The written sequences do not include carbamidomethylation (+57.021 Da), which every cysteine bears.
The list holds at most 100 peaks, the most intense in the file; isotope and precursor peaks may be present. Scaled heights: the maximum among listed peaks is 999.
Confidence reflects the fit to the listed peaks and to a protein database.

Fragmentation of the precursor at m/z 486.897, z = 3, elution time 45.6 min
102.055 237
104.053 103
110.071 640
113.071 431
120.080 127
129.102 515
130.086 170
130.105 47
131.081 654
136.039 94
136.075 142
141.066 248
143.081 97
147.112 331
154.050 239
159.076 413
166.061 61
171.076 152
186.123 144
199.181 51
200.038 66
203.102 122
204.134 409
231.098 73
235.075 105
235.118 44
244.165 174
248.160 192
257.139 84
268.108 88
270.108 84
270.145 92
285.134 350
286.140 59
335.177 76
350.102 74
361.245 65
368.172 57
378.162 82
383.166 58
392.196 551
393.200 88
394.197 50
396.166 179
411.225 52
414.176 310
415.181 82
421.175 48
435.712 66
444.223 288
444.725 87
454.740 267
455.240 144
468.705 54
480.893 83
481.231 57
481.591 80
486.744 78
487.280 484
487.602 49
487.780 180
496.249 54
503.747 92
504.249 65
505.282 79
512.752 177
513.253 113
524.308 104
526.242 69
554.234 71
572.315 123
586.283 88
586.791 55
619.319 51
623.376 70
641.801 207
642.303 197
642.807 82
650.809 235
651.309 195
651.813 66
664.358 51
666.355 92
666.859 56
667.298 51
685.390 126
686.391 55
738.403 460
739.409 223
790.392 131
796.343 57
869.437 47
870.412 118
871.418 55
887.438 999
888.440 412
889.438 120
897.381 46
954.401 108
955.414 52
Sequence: GTEFHPGNNIGMGK
How sure: 0.99
Chemical formula: C62H95N19O20S
Theoretical neutral mass: 1457.6721 Da
Matched intensity: 66%
Backbone bonds with an ion: 11 of 13
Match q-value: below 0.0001
Protein match: Large ribosomal subunit protein bL27 (rpmA, A0A3E4KZW0)
Residues: 42-55
Order not shown by the fragments: G1-T2, G7-N8
Fragment assignments:
y1: 147.112
y2: 204.134
y3: 335.177
y4: 392.196
y5: 505.282
y6: 619.319
y8: 790.392
y9: 887.438
y9(2+): 444.223
y10(2+): 512.752
y11(2+): 586.283
y12(2+): 650.809
b2: 159.076
b9: 954.401
y1-18: 129.102
y1-17: 130.086
y2-18: 186.123
y9-17: 870.412
y9-17(2+): 435.712
y12-18(2+): 641.801
b2-18: 141.066
b3-18: 270.108
b5-18: 554.234
b9-18(2+): 468.705
a2: 131.081
prec-18(3+): 480.893
int TE-28: 203.102
int TE: 231.098
int HP: 235.118
int FH-28: 257.139
int FH: 285.134
int TEF: 378.162
int PGNN: 383.166
int EFH-18: 396.166
int EFH: 414.176
int PGNNI: 496.249
imm. E: 102.055
imm. M: 104.053
imm. H: 110.071
imm. F: 120.080
y1-18 M+1: 130.105
int FH M+1: 286.140
y4 M+1: 393.200
int EFH M+1: 415.181
y9(2+) M+1: 444.725
prec-18(3+) M+1: 481.231
y10(2+) M+1: 513.253
y12-18(2+) M+1: 642.303
y12-18(2+) M+2: 642.807
y12(2+) M+1: 651.309
y12(2+) M+2: 651.813
y9-17 M+1: 871.418
y9 M+1: 888.440
y9 M+2: 889.438
Probably mixed in: SM[Oxidation]DVYITK, 2+, precursor 486.74. Ions: b2 235.075, y2 248.160, b3 350.102, y3 361.245, y4 524.308, y5 623.376, y6 738.403

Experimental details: Enzyme: trypsin. MS instrument: Orbitrap Exploris 480 | fragmentation: HCD.